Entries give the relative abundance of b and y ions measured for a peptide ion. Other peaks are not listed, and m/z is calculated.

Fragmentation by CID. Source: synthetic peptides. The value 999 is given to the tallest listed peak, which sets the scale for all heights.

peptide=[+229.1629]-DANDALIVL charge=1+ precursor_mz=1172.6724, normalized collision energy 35
345.197 10 b1
530.277 40 b3
645.304 330 b4
716.341 200 b5
828.483 10 y8
829.425 539 b6
942.509 999 b7
1041.578 909 b8

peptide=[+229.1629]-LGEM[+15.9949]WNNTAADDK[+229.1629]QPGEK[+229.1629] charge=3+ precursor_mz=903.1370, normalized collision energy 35
343.254 60 b1
376.276 140 y1
400.276 20 b2
505.318 30 y2
529.318 110 b3
562.340 30 y3
572.858 999 y6++
630.372 629 y7++
659.393 599 y4
676.354 30 b4
687.885 100 y8++
723.404 120 y9++
758.922 90 y10++
787.451 70 y5
809.446 70 y11++
862.433 40 b5
866.468 50 y12++
923.489 40 y13++
960.980 50 b13++
976.476 30 b6
1016.529 120 y14++
1025.009 500 b14++
1073.536 30 b15++
1090.046 30 y15++
1090.519 90 b7
1102.046 20 b16++
1144.709 50 y6
1154.568 30 y16++
1166.568 80 b17++
1183.078 130 y17++
1191.567 30 b8
1259.736 50 y7
1262.604 30 b9
1333.641 30 b10
1374.763 30 y8
1445.800 30 y9
1448.668 190 b11
1516.837 10 y10
1563.695 220 b12

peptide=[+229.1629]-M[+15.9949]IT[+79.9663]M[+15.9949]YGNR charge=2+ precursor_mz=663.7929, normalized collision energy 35
255.127 10 y4++
289.162 70 y2
328.645 20 y5++
346.183 300 y3
377.206 170 b1
419.152 10 y6++
475.694 70 y7++
490.290 180 b2
509.247 599 y4
656.282 999 y5
671.304 20 b3
818.339 50 b4
837.296 90 y6
950.380 70 y7
981.402 210 b5
1038.424 90 b6
1152.467 120 b7

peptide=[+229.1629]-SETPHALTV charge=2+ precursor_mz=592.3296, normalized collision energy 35
219.134 10 y2
391.206 480 b5++
426.724 999 b6++
446.245 30 b2
483.266 819 b7++
533.790 589 b8++
547.292 90 b3
637.367 30 y6
781.404 100 b5
852.441 50 b6

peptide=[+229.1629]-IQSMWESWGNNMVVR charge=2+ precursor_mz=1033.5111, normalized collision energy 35
343.254 146 b1
373.256 22 y3
471.313 213 b2
488.245 22 y8++
504.296 67 y4
558.345 202 b3
596.282 11 y10++
618.339 67 y5
689.385 270 b4
732.382 90 y6
754.842 34 y12++
789.404 292 y7
798.358 34 y13++
862.388 56 y14++
875.465 258 b5
975.483 247 y8
1004.507 999 b6
1062.515 539 y9
1091.539 180 b7
1191.557 292 y10
1277.619 67 b8
1334.640 56 b9
1377.637 382 y11
1448.683 67 b10
1508.677 123 y12
1562.726 45 b11
1595.709 213 y13
1693.766 34 b12
1723.768 202 y14
1792.835 45 b13
1891.903 101 b14

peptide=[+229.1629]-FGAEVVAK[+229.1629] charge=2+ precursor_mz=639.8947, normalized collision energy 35
376.276 539 y1
377.239 400 b1
387.750 30 y5++
434.260 360 b2
447.313 859 y2
451.779 30 y7++
505.297 549 b3
546.381 849 y3
634.340 270 b4
645.450 430 y4
733.408 859 b5
774.492 490 y5
832.477 789 b6
845.529 220 y6
902.551 999 y7
903.514 450 b7

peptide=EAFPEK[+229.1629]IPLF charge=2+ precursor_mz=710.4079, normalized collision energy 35
279.170 20 y2
348.155 20 b3
376.223 470 y3
489.307 60 y4
522.800 80 b7++
536.834 999 y7++
571.326 50 b8++
574.251 10 b5
610.368 350 y8++
627.868 230 b9++
645.887 20 y9++
846.565 40 y5
931.509 60 b6
975.608 20 y6
1044.593 769 b7
1072.660 170 y7

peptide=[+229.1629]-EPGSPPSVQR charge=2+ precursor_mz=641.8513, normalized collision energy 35
359.213 380 b1
513.287 20 b3
586.331 20 y5
600.319 160 b4
683.383 150 y6
770.416 30 y7
827.437 30 y8
881.457 30 b7
924.490 999 y9
980.525 50 b8
1108.584 50 b9

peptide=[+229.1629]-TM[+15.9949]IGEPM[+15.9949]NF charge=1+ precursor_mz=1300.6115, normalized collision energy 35
478.253 40 b2
524.217 70 y4
591.337 90 b3
648.359 60 b4
777.401 999 b5
823.365 20 y7
874.454 20 b6
970.401 30 y8
1021.490 60 b7
1135.532 150 b8

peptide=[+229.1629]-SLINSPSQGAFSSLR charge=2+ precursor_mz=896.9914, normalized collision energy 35
288.203 20 y2
317.202 300 b1
375.235 20 y3
430.286 519 b2
462.267 80 y4
476.746 10 y9++
525.272 20 y10++
543.370 539 b3
609.336 100 y5
657.413 619 b4
680.373 50 y6
682.352 50 y13++
737.394 200 y7
744.445 609 b5
841.498 40 b6
865.453 290 y8
928.530 70 b7
952.485 80 y9
1049.537 909 y10
1056.589 130 b8
1113.610 80 b9
1136.569 559 y11
1184.647 150 b10
1250.612 999 y12
1331.716 120 b11
1363.696 370 y13
1418.748 60 b12
1476.781 190 y14
1505.780 40 b13
1618.864 200 b14

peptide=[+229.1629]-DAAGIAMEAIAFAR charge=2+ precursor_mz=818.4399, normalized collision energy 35
246.156 10 y2
345.197 589 b1
389.216 20 y7++
393.224 60 y3
416.234 430 b2
464.262 140 y4
487.271 470 b3
544.293 639 b4
577.346 90 y5
648.383 649 y6
657.377 859 b5
728.414 719 b6
777.425 180 y7
859.455 240 b7
908.466 380 y8
979.503 999 y9
988.497 460 b8
1059.534 450 b9
1092.587 220 y10
1149.609 789 y11
1172.618 270 b10
1220.646 529 y12
1243.655 240 b11
1291.683 579 y13
1390.724 100 b12
1461.761 130 b13

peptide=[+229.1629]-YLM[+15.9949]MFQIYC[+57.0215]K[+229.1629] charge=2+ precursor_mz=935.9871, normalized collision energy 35
376.276 240 y1
393.234 430 b1
506.318 460 b2
536.306 440 y2
653.353 210 b3
699.370 999 y3
739.874 30 y9++
784.393 240 b4
812.454 440 y4
940.512 200 y5
1059.521 290 b6
1087.581 569 y6
1172.604 290 b7
1218.621 460 y7
1335.668 120 b8
1365.657 160 y8
1478.741 170 y9
1495.698 70 b9